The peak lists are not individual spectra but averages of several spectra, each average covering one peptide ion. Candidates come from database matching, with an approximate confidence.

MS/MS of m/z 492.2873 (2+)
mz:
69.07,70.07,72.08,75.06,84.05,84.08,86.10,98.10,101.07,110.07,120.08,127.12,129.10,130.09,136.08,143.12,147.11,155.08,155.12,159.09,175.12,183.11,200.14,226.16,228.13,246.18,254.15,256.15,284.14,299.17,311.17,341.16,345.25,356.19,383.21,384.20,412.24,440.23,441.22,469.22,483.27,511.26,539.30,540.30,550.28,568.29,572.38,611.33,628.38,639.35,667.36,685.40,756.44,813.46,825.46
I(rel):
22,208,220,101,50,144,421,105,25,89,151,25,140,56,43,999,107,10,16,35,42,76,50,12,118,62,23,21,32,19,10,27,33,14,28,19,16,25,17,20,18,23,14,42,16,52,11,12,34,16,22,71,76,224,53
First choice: [Carbamidomethyl]-IGAGPWVVK
Estimated probability: 99%
Alternatives: none close
Formula: C47H74N12O11
Cleavages seen: 7 of 8
Protein match: Succinate--CoA ligase [ADP-forming] subunit beta (sucC, P0A836)
Position in protein: 38-46
Taxon: Escherichia coli
Order not shown by the fragments: P5-W6
Ion assignments: 147.11 = y1 +K; 246.18 = y2 +V; 345.25 = y3 +V; 628.38 = y5 +PW; 685.40 = y6 +G; 756.44 = y7 +A; 813.46 = y8 +G; 228.13 = b2 +[Carbamidomethyl]-IG; 299.17 = b3 +A; 356.19 = b4 +G; 129.10 = y1-H2O; 130.09 = y1-NH3; 143.12 = a1; 200.14 = a2; 155.08 = GP internal; 256.15 = PW-CO internal; 284.14 = PW internal; 341.16 = GPW internal; 383.21 = PWV internal; 440.23 = GPWV internal; 70.07 = P immonium; 72.08 = V immonium; 84.08 = K-NH3 immonium; 86.10 = L/I immonium; 159.09 = W immonium

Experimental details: Source organism: Escherichia coli. The fragments were produced by HCD.